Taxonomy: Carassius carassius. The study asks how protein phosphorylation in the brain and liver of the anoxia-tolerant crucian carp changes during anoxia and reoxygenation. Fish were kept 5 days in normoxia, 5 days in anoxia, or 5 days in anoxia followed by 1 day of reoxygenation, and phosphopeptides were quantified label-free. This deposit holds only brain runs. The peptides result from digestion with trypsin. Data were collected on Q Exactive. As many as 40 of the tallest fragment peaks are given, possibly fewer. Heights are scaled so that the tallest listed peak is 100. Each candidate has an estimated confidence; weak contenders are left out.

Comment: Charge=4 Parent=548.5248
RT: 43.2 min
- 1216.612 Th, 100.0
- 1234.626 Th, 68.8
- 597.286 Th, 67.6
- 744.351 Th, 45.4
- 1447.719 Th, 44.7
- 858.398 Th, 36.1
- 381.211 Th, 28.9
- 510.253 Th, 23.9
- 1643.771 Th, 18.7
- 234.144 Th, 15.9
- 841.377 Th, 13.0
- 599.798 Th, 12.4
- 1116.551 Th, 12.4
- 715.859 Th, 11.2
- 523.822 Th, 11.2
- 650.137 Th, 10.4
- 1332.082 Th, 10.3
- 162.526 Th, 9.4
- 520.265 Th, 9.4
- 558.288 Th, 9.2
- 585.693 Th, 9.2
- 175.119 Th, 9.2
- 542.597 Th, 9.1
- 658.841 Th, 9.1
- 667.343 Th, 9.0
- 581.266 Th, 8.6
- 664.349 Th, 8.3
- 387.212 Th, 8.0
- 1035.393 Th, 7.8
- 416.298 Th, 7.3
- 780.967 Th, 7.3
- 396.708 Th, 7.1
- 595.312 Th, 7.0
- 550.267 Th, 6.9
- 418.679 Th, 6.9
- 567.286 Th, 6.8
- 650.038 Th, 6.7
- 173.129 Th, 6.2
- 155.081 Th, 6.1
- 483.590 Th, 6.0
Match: EEHNKKNPGVTVNFSEFSK
ID confidence: probable, 90%
Runners-up: nothing close
Modified residues: none | Chemical formula: C96H147N27O32 | Error: -0.2 ppm | Matched intensity: 70% | Bond coverage: 8 of 18 | Protein: High mobility group protein B3b (hmgb3b, A0A6P6IV35) | Protein positions: 25-43 | Measured neutral mass: 2190.070 Da | Order taken from the database: E1-V10, S18-K19
Interpreted peaks: 1216.61 b11-H2O | 1234.63 b11 | 597.29 y5 | 744.35 y6 | 1447.72 b13 | 858.40 y7 | 381.21 y3 | 510.25 y4 | 234.14 y2 | 841.38 y7-NH3 | 1116.55 b10-NH3 | 715.86 b13-NH3^2 | 558.29 b10-H2O^2 | 667.34 b12^2 | 567.29 b10^2 | 155.08 internal PG